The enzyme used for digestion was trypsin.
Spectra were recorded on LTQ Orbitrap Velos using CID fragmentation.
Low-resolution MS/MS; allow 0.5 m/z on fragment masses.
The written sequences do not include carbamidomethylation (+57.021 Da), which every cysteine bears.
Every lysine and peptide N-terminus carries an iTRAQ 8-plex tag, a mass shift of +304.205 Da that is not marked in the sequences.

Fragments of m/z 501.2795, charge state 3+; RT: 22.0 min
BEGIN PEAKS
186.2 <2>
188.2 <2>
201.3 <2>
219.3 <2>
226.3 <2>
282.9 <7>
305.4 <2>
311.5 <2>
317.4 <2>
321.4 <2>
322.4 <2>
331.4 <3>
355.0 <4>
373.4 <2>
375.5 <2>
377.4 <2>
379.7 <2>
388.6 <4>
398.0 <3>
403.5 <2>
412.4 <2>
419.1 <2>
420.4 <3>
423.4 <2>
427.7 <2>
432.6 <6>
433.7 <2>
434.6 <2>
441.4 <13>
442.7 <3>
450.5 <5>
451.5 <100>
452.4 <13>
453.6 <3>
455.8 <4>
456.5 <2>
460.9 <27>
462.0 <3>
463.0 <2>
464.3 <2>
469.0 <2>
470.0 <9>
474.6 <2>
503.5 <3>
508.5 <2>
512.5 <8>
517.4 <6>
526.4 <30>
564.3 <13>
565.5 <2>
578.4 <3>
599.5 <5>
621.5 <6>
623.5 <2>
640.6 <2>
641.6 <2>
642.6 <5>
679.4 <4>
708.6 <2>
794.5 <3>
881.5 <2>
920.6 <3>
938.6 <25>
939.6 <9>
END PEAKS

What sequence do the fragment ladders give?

Precursor (3+) at m/z 501.2795: neutral mass 1500.817 Da.

y ladder (C-terminus first), start = water + proton (19.018):
y1 451.5: +432.5 = K(+304.21)
y2 564.3: +112.8 = L/I
y3 621.5: +57.2 = G
From the last y ion to the whole peptide (MH+): 880.3 = an unread stretch

The b series goes from the N-terminus, and its starting value is a proton (1.007):
b1 420.4: +419.4 = D with the terminal +304.21
b3 578.4: +158.0 = a gap that fits A + S, or G + T (order open)
b4 679.4: +101.0 = T
b5 794.5: +115.1 = D
b7 938.6: +144.1 = a gap that fits G + S (order open)
Last b ion to whole peptide (MH+, less water): 545.2 = a gap that fits K(+304.21) + L/I (order open)

The complement of y 621.5 lies 86.8 from b 794.5: S

Together the steps give D[gap 158.0]TDSGLK, with each open stretch written as its mass. I and L are not distinguished.

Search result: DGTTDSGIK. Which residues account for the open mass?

158.0 = GT (calculated 158.069)
Whole peptide: calculated 1500.825 Da, measured 1500.817.

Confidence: 0.99
Peak assignments: 355.0 -> y4++; 398.0 -> b5++; 420.4 -> b1; 441.4 -> b6++; 451.5 -> y1; 452.4 -> y1 M+1; 460.9 -> b7-H2O++; 470.0 -> b7++; 526.4 -> b8++; 564.3 -> y2; 565.5 -> y2 M+1; 578.4 -> b3; 621.5 -> y3; 679.4 -> b4; 794.5 -> b5; 938.6 -> b7; 939.6 -> b7 M+1